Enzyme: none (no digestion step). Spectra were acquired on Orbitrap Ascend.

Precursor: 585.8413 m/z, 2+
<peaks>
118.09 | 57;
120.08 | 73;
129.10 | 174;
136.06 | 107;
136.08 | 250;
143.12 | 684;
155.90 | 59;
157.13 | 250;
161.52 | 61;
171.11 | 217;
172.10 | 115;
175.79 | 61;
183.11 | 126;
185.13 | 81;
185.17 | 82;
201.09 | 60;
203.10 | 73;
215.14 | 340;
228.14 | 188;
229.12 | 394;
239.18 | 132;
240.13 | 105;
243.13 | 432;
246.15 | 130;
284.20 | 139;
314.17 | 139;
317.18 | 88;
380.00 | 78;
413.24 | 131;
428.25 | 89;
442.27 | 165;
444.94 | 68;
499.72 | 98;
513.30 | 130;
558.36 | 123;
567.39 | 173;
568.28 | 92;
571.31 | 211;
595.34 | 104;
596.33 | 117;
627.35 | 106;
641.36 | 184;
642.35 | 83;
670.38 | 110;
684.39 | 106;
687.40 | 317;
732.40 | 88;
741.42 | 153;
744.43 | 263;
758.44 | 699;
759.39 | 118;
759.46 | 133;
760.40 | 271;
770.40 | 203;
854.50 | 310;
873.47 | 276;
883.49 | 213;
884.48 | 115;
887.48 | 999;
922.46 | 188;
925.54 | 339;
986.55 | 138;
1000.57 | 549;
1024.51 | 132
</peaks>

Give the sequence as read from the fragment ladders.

The precursor at m/z 585.8413 with charge 2+ has a neutral mass of 1169.668 Da.

Take water plus a proton (19.018) as the start and read the y series from the C-terminus:
y1 118.09: +99.07 = V
y2 246.15: +128.06 = Q
y3 317.18: +71.03 = A
y5 558.36: +241.18 = possibly K + L/I (order not shown)
y6 687.40: +129.04 = E
y7 758.44: +71.04 = A
y8 887.48: +129.04 = E
y9 1000.57: +113.09 = L/I
Last y -> MH+ (whole peptide): 170.11 = possibly A + V, or G + L/I (order not shown)

The b ions, taken from the N-terminus, build up from a proton (1.007):
b2 171.11: +170.10 = possibly A + V, or G + L/I (order not shown)
b3 284.20: +113.09 = L/I
b4 413.24: +129.04 = E
b? 741.42: +328.18 = a gap (residues unknown)
b? 854.50: +113.08 = L/I
b? 925.54: +71.04 = A
What remains between the final b ion and the whole peptide (MH+, less water)? 227.12 = possibly A + R, or L/I + N, or Q + V (order not shown)

b 741.42 plus y 558.36 differs from the neutral mass plus two protons by 128.10 = K

Result: [170.10]LEAEKLAQV, incomplete where a mass is shown. Each L may be isoleucine.

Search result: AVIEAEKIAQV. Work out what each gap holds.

170.10 Da is AV, whose residues add up to 170.106.
Calculated mass 1169.666 Da; observed 1169.668 Da.

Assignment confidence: confident
Identified fragments: 118.09 is y1; 143.12 is a2; 157.13 is int. IA-28; 171.11 is b2; 185.13 is int. IA; 201.09 is int. EA; 215.14 is int. IE-28; 228.14 is y2-18; 229.12 is y2-17; 243.13 is int. IE; 246.15 is y2; 284.20 is b3; 314.17 is int. IEA; 317.18 is y3; 413.24 is b4; 442.27 is int. AEKI; 558.36 is y5; 670.38 is y6-17; 687.40 is y6; 741.42 is b7; 758.44 is y7; 854.50 is b8; 887.48 is y8; 925.54 is b9; 1000.57 is y9